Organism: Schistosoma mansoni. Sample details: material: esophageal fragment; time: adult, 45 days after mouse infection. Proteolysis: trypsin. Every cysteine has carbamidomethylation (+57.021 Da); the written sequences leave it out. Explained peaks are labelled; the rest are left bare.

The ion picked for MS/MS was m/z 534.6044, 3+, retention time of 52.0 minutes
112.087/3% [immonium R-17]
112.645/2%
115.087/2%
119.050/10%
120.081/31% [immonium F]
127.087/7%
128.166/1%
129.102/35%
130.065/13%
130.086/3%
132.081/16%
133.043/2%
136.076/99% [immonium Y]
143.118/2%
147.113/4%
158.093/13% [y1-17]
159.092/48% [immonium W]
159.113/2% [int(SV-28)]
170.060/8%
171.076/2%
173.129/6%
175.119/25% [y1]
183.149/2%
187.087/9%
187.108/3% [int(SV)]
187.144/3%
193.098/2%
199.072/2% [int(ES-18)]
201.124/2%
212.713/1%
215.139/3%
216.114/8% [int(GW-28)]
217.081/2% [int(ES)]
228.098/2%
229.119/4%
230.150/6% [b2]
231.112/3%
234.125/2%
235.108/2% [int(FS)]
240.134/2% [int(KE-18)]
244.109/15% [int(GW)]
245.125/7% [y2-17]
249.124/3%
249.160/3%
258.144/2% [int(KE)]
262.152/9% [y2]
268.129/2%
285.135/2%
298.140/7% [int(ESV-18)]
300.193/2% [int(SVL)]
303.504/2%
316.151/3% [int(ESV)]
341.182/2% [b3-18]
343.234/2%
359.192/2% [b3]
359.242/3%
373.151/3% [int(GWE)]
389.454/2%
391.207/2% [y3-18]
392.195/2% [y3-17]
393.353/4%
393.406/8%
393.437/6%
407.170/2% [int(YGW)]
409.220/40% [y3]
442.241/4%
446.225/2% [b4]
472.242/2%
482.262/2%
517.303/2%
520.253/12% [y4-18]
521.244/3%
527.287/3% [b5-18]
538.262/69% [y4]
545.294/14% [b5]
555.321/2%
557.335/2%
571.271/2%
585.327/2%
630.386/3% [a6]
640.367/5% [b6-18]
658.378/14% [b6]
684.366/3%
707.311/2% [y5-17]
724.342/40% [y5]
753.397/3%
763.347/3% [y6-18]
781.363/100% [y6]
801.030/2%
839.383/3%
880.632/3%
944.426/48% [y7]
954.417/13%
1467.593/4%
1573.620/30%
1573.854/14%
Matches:
  TKESVLYGWEFSR [firm]
Mods: none
Explained intensity: 70%
Bonds covered: 11 of 12
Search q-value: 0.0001
Neutral mass: 1600.791 Da
Order taken from the database: T1-K2